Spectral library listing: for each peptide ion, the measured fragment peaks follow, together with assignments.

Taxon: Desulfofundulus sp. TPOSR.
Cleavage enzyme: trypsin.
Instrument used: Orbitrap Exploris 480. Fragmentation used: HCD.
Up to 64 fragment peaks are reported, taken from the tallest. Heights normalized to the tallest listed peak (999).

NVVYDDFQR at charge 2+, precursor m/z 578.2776
101.071: 11 imm Q
102.056: 11
104.718: 37
104.830: 13
110.072: 28
120.081: 33 imm F
127.087: 53
129.103: 36
136.076: 77 imm Y
141.103: 81
143.118: 31
157.134: 14
169.098: 109
171.113: 27
171.150: 29 VV-CO internal
173.129: 21
175.120: 75 y1
186.124: 969 a2
197.093: 11 b2-NH3
199.145: 13 VV internal
201.123: 13
214.119: 491 b2
235.145: 36 VY-CO internal
254.150: 11
263.139: 15 VY internal
286.152: 25 y2-NH3
295.178: 14 b3-H2O
296.163: 13 b3-NH3
303.179: 16 y2
313.188: 132 b3
394.127: 18 YDD internal
433.223: 13 y3-NH3
450.247: 183 y3
493.195: 13 VYDD internal
515.334: 12
526.248: 17
548.249: 13 y4-NH3
561.252: 11
565.275: 213 y4
573.378: 23
586.369: 14
663.280: 12 y5-NH3
680.301: 226 y5
701.399: 29
703.399: 10
754.359: 10
825.358: 13 y6-H2O
826.345: 30 y6-NH3
843.367: 763 y6
844.165: 10
855.406: 16
914.511: 26
925.407: 24 y7-NH3
942.435: 999 y7
952.423: 17
954.476: 18
985.545: 41
1051.488: 111
ID confidence: 0.99

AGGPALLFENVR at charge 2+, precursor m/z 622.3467
101.071: 66 a2
115.087: 77
120.081: 100 imm F
127.087: 48 GP-CO internal
129.067: 55 b2
129.103: 381
130.087: 48
131.082: 70
136.076: 228
147.114: 79
155.082: 178 GP internal
159.077: 111
169.098: 120 PA internal
172.108: 52
175.120: 191 y1
183.150: 104
187.144: 195
208.109: 58
211.145: 59
212.104: 72 GGP internal
215.140: 83
226.120: 97 GPA internal
254.151: 75
262.157: 52
274.105: 94
279.182: 98
282.183: 71 PAL internal
283.142: 106 b4
307.177: 52
311.211: 66
326.183: 104 a5
354.179: 199 b5
388.231: 69 y3
396.225: 66
422.242: 103
439.269: 142 a6
467.264: 127 b6
506.297: 51
517.274: 172 y4
527.246: 57
529.805: 135 y9(2+)
542.336: 51 PALLF internal
599.859: 210
613.358: 90
664.344: 713 y5
689.401: 96
692.368: 71
738.364: 49
760.434: 112
777.428: 999 y6
782.887: 54
791.436: 48
839.413: 116
861.486: 49
864.423: 66
890.512: 507 y7
910.531: 65
938.479: 180
961.553: 206 y8
1011.591: 130
1033.540: 82
1037.547: 63
1068.632: 59
1162.583: 83
ID confidence: 0.99

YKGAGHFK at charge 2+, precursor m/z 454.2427
110.072: 51 imm H
120.081: 21 imm F
129.103: 999 y1-H2O
130.087: 33 y1-NH3
136.076: 251 imm Y
147.113: 55 y1
180.363: 17
180.596: 18
190.737: 20
195.089: 38 GH internal
207.115: 33
214.121: 27
247.145: 41
261.158: 23
275.139: 48 b2-NH3
292.168: 61 b2
294.144: 15
294.181: 89 y2
295.151: 51
323.147: 106 GAGH internal
364.201: 61 y7-NH3(2+)
372.714: 164 y7(2+)
420.200: 39
431.242: 20 y3
436.249: 20
437.228: 25
442.224: 49
445.235: 25 precursor-H2O(2+)
470.218: 133
488.265: 33 y4
531.574: 21
540.351: 18
553.481: 19
559.304: 37 y5
581.290: 31
598.311: 62
614.306: 40 b6
616.322: 870 y6
664.367: 35
744.416: 106 y7
745.429: 31
748.400: 19
761.371: 30 b7
779.386: 24
ID confidence: 0.90